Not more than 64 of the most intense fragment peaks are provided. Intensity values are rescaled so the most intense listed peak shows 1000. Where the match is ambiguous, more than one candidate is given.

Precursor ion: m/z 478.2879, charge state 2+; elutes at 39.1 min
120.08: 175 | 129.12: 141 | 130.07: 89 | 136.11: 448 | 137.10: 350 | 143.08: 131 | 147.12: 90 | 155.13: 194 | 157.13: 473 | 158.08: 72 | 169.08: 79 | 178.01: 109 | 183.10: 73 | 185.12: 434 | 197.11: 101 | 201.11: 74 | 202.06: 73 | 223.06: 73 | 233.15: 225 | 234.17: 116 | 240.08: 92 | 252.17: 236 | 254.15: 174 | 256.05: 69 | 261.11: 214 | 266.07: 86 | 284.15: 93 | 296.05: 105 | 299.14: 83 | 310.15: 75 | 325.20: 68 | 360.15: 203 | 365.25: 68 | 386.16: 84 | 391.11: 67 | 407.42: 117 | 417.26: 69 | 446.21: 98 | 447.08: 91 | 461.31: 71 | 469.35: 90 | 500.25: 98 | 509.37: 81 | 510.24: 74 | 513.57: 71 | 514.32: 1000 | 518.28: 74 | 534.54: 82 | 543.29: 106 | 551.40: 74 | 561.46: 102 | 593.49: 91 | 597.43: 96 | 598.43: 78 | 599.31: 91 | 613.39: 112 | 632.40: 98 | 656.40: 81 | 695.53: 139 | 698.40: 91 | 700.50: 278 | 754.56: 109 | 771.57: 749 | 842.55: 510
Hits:
- LAASVPYVK(+8)	99%
Modifications: a heavy SILAC label on K9
Molecular formula: C39[13C]6H74N8[15N]2O12
Calculated monoisotopic mass: 954.5630 Da
Bonds covered: 8 of 8
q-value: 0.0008
Protein match: Exportin-7 (XPO7, Q9UIA9)
Protein positions: 387-395
Neutral mass: 954.561 Da
Annotation: 155.13 y(1), 254.15 y(2), 417.26 y(3), 514.32 y(4), 613.39 y(5), 700.50 y(6), 771.57 y(7), 842.55 y(8), 185.12 b(2), 256.05 b(3), 325.20 b(4)-H2O, 157.13 a(2), 469.35 parent-H2O²⁺, 136.11 Y immonium

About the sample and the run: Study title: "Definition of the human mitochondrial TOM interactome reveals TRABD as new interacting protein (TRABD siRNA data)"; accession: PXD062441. Organism(s): Homo sapiens. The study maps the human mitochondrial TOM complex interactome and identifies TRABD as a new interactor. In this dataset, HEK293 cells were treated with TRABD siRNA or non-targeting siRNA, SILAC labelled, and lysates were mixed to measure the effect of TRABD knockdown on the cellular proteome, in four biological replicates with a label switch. Experimental condition: strain: HEK293 Flp-In T-REx; material: whole cell lysate; medium: SILAC DMEM high glucose with 10% dialyzed FBS; time: 72 h after siRNA transfection; silac mix: TRABD siRNA versus non-targeting siRNA. Proteolytic enzyme: trypsin. For these measurements the instrument was Orbitrap Ascend and fragmentation was done by HCD. The fragment scans are low resolution (about ±0.5 m/z).